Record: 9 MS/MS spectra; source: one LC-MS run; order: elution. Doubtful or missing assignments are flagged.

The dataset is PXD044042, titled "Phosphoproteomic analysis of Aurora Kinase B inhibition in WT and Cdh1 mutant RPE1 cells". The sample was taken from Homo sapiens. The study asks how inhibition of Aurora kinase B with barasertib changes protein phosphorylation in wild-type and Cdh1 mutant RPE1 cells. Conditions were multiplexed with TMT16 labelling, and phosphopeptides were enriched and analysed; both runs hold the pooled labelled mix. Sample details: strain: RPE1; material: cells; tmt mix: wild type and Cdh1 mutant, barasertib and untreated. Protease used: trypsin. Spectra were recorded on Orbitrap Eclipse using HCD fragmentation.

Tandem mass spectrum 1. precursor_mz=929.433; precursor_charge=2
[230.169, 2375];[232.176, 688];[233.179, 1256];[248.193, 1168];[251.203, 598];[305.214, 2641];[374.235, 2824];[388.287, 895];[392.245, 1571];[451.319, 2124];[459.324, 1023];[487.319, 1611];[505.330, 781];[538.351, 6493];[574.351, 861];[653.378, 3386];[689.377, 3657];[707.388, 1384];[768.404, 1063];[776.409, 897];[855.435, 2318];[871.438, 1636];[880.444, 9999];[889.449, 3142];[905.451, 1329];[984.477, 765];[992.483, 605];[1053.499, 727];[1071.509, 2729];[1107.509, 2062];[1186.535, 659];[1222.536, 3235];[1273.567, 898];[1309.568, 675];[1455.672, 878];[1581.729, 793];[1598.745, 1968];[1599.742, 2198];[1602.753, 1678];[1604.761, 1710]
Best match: [TMTpro]-SLS[Phospho]DSESDDSK[TMTpro]
Assignment confidence: moderate
Alternatives: [TMTpro]-S[Phospho]LSDSESDDSK[TMTpro] (very weak); [TMTpro]-SLSDS[Phospho]ESDDSK[TMTpro] (very weak)
The doubt is over which residue is modified.
Precursor neutral mass: 1856.851 Da
Marked peaks, taking the likeliest candidate: intact tag 305.214 | b1 392.245 | y1 451.319 | b2-H2O 487.319 | b2 505.330 | y2 538.351 | b3-H3PO4 574.351 | y3 653.378 | b4-H3PO4 689.377 | y4 768.404 | b5-H3PO4 776.409 | y5 855.435 | prec-H3PO4++ 880.444 | b6-H3PO4 905.451 | y6 984.477 | b7-H3PO4 992.483 | y7-H2O 1053.499 | y7 1071.509 | b8-H3PO4 1107.509 | y8 1186.535 | b9-H3PO4 1222.536 | b10-H3PO4 1309.568

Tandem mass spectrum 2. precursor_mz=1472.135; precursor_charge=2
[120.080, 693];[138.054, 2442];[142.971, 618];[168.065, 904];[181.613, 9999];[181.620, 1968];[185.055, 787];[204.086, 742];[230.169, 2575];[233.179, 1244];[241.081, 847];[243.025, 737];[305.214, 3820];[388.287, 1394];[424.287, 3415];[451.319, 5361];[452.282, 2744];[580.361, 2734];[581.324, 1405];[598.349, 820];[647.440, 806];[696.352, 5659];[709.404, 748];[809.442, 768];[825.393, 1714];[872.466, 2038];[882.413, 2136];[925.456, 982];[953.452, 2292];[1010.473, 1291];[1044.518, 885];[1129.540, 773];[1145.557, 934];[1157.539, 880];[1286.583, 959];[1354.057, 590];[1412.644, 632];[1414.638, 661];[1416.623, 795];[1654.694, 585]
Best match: [TMTpro]-FEDEGAGFEES[Phospho]SETGDYEEK[TMTpro]
Assignment confidence: weak
Alternatives: [TMTpro]-FEDEGAGFEESS[Phospho]ETGDYEEK[TMTpro] (weak)
The doubt is over which residue is modified.
Precursor neutral mass: 2942.255 Da
Marked peaks, taking the likeliest candidate: F immonium 120.080 | intact tag 305.214 | a1 424.287 | y1 451.319 | b1 452.282 | y2 580.361 | b2 581.324 | b3 696.352 | y3 709.404 | b4 825.393 | y4 872.466 | b5 882.413 | a6 925.456 | b6 953.452 | b7 1010.473 | y6 1044.518 | a8 1129.540 | y7 1145.557 | b8 1157.539 | b9 1286.583

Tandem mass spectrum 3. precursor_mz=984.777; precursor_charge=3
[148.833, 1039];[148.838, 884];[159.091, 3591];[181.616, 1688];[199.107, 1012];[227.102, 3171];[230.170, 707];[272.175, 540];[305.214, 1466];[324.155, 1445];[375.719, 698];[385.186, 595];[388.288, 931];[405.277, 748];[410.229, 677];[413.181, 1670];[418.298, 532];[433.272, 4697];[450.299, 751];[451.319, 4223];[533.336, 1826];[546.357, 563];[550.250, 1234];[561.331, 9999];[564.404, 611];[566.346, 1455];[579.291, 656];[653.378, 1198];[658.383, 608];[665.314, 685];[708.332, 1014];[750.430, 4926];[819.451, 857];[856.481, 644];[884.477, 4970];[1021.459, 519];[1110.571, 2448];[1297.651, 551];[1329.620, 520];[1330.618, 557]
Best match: [TMTpro]-QQPPEPEWIGDGES[Phospho]TS[Phospho]PSDK[TMTpro]
Assignment confidence: moderate
Alternatives: [TMTpro]-QQPPEPEWIGDGEST[Phospho]S[Phospho]PSDK[TMTpro] (very weak)
The doubt is over which residue is modified.
Precursor neutral mass: 2951.309 Da
Marked peaks, taking the likeliest candidate: W immonium 159.091 | int PE-CO 199.107 | int PE 227.102 | intact tag 305.214 | int PPE 324.155 | y4++ 375.719 | a1 405.277 | y5-H3PO4++ 410.229 | int PEW 413.181 | b1 433.272 | y1 451.319 | a2 533.336 | int PPEPE 550.250 | b2 561.331 | y2 566.346 | y3 653.378 | b3 658.383 | y4 750.430 | y5-H3PO4 819.451 | a5 856.481 | b5 884.477 | b7 1110.571

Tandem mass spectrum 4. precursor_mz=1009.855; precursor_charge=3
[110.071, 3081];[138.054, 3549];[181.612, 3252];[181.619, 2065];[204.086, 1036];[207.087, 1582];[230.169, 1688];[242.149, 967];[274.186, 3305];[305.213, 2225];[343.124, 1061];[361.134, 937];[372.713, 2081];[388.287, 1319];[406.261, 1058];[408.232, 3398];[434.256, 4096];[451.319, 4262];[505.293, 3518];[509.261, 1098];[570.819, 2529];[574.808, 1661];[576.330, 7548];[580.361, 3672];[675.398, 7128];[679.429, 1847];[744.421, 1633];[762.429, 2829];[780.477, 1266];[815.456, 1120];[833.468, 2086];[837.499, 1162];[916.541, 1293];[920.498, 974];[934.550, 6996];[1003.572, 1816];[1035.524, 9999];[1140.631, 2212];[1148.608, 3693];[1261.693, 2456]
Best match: [TMTpro]-EAAVSASDILQESAIHS[Phospho]PGTVEK[TMTpro]
Assignment confidence: very strong
Theoretical neutral mass: 3026.5459 Da; Explained intensity: 75%; Bond coverage: 16 of 22; Precursor neutral mass: 3026.543 Da
Marked peaks: H immonium 110.071 | int LQ 242.149 | intact tag 305.213 | int SASD 361.134 | a1 406.261 | b1 434.256 | y1 451.319 | b2 505.293 | y8-H3PO4++ 570.819 | b3 576.330 | y2 580.361 | b4 675.398 | y3 679.429 | b5-H2O 744.421 | b5 762.429 | y4 780.477 | b6-H2O 815.456 | b6 833.468 | y5 837.499 | y6-H2O 916.541 | b7 920.498 | y6 934.550 | y7-H3PO4 1003.572 | b8 1035.524 | y8-H3PO4 1140.631 | b9 1148.608 | b10 1261.693

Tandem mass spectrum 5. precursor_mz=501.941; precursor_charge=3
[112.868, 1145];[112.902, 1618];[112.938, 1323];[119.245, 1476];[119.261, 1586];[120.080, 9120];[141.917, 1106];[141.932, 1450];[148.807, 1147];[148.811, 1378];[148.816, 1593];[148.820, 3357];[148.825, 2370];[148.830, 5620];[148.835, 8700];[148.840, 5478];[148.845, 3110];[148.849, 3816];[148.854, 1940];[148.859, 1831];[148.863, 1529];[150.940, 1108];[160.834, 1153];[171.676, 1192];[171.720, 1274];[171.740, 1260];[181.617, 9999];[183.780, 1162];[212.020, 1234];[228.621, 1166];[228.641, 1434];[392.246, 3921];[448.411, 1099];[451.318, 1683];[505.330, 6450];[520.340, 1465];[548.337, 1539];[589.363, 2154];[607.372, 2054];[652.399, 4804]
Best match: [TMTpro]-SLFFSS[Phospho]K[TMTpro]
Assignment confidence: strong
Alternatives: [TMTpro]-SLFFS[Phospho]SK[TMTpro] (very weak)
The doubt is over which residue is modified.
Theoretical neutral mass: 1502.8031 Da; Explained intensity: 28%; Bond coverage: 4 of 6; Precursor neutral mass: 1502.801 Da
Marked peaks, taking the likeliest candidate: F immonium 120.080 | b1 392.246 | y1 451.318 | b2 505.330 | y2-H3PO4 520.340 | y3-H3PO4 607.372 | b3 652.399

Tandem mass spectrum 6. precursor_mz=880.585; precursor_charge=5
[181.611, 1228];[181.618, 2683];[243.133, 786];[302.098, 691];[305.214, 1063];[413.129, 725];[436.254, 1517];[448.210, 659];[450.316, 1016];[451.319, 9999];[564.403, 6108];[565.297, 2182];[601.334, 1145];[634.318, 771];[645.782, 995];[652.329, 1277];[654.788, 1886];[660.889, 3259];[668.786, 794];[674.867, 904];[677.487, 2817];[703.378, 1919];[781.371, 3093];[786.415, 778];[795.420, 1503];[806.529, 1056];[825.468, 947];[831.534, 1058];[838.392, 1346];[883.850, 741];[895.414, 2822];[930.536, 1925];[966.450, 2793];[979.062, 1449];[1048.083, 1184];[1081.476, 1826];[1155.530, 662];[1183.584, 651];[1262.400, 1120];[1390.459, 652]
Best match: [TMTpro]-MESEGGADDS[Phospho]AEEGDLLDDDDNEDRGDDQLELIK[TMTpro]
Assignment confidence: strong
Theoretical neutral mass: 4397.8987 Da; Explained intensity: 57%; Bond coverage: 12 of 33; Precursor neutral mass: 4397.889 Da
Marked peaks: int LE 243.133 | int ADD 302.098 | intact tag 305.214 | b1 436.254 | y1 451.319 | y2 564.403 | b2 565.297 | b3-H2O 634.318 | b3 652.329 | y3 677.487 | b4 781.371 | y4 806.529 | b5 838.392 | b6 895.414 | b7 966.450 | b8 1081.476

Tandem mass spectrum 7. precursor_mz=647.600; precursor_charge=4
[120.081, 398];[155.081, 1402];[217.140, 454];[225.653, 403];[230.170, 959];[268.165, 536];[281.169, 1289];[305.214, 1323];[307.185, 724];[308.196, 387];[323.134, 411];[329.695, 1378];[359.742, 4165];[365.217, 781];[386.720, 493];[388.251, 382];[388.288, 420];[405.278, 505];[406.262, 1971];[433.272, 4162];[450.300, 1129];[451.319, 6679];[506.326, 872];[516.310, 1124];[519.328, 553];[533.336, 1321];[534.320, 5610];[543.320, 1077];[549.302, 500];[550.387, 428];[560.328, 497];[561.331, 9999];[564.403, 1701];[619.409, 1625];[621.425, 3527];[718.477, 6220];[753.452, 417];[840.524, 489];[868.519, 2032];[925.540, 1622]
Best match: [TMTpro]-QQPPLGPSS[Phospho]S[Phospho]LLSLPGLK[TMTpro]
Assignment confidence: very weak
Alternatives: [TMTpro]-QQPPLGPS[Phospho]SS[Phospho]LLSLPGLK[TMTpro] (very weak); [TMTpro]-QQPPLGPSSS[Phospho]LLS[Phospho]LPGLK[TMTpro] (very weak); [TMTpro]-QQPPLGPS[Phospho]S[Phospho]SLLSLPGLK[TMTpro] (very weak)
The doubt is over which residue is modified.
Precursor neutral mass: 2586.371 Da
Marked peaks, taking the likeliest candidate: int GP 155.081 | int PLG 268.165 | intact tag 305.214 | int PPL 308.196 | y4++ 359.742 | int PPLG 365.217 | a1 405.278 | b1 433.272 | y1 451.319 | a2 533.336 | b2-H2O 543.320 | int PPLGPS 549.302 | b2 561.331 | y2 564.403 | y3 621.425 | y4 718.477 | a5 840.524 | b5 868.519 | b6 925.540

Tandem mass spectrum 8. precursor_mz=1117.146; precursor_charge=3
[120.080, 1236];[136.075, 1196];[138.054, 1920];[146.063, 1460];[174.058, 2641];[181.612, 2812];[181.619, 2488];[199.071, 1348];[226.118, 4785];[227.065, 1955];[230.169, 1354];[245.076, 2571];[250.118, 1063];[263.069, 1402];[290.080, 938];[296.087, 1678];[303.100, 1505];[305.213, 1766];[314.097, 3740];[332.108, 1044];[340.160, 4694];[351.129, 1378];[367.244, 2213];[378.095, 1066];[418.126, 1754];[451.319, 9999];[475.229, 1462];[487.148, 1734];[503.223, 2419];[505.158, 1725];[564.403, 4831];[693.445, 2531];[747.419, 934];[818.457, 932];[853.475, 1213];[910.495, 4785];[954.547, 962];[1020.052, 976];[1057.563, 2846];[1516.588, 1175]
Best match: [Acetyl]-MEDSMDM[Oxidation]DMS[Phospho]PLRPQNYLFGC[Carbamidomethyl]ELK[TMTpro]
Assignment confidence: weak
Alternatives: [Acetyl]-MEDSMDMDM[Oxidation]S[Phospho]PLRPQNYLFGC[Carbamidomethyl]ELK[TMTpro] (very weak); [Acetyl]-MEDSM[Oxidation]DMDMS[Phospho]PLRPQNYLFGC[Carbamidomethyl]ELK[TMTpro] (very weak)
The doubt is over which residue is modified.
Precursor neutral mass: 3348.416 Da
Marked peaks, taking the likeliest candidate: F immonium 120.080 | Y immonium 136.075 | a1 146.063 | b1 174.058 | int PQ 226.118 | int ED-H2O 227.065 | int ED 245.076 | int DM[Oxidation] 263.069 | int C[Carbamidomethyl]E 290.080 | b2 303.100 | intact tag 305.213 | int EDS-H2O 314.097 | int EDS 332.108 | int PQN 340.160 | int PLR 367.244 | int DM[Oxidation]D 378.095 | b3 418.126 | y1 451.319 | b4-H2O 487.148 | int PQNY 503.223 | b4 505.158 | y2 564.403 | y3 693.445 | y4 853.475 | y5 910.495 | y14++ 1020.052 | y6 1057.563

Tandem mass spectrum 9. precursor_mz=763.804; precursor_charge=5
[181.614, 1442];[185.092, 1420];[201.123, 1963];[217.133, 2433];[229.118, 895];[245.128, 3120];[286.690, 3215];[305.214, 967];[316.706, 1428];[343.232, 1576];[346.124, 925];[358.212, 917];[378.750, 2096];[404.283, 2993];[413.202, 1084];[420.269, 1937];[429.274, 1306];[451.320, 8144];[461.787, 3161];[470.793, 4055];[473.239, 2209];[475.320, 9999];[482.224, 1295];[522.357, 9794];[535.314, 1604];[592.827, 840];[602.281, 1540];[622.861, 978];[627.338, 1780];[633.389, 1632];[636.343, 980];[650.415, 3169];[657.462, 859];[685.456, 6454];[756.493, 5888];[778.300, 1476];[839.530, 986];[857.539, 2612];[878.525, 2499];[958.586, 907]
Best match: [TMTpro]-VAPLATT[Phospho]EDSLASIPFIDEPTSPSIDLQAK[TMTpro]
Assignment confidence: weak
Alternatives: [TMTpro]-VAPLATTEDSLASIPFIDEPTS[Phospho]PSIDLQAK[TMTpro] (very weak); [TMTpro]-VAPLATTEDS[Phospho]LASIPFIDEPTSPSIDLQAK[TMTpro] (very weak); [TMTpro]-VAPLATTEDSLASIPFIDEPTSPS[Phospho]IDLQAK[TMTpro] (very weak)
The doubt is over which residue is modified.
Precursor neutral mass: 3813.984 Da
Marked peaks, taking the likeliest candidate: int SP 185.092 | int SL 201.123 | int PF-CO 217.133 | int ID 229.118 | int PF 245.128 | intact tag 305.214 | int IPF 358.212 | b1 404.283 | int PSID 413.202 | y1 451.320 | int PFID 473.239 | b2 475.320 | y2 522.357 | int PFIDE 602.281 | y9-H2O++ 622.861 | y3-NH3 633.389 | y3 650.415 | a4 657.462 | b4 685.456 | b5 756.493 | b6-H2O 839.530 | b6 857.539 | y5 878.525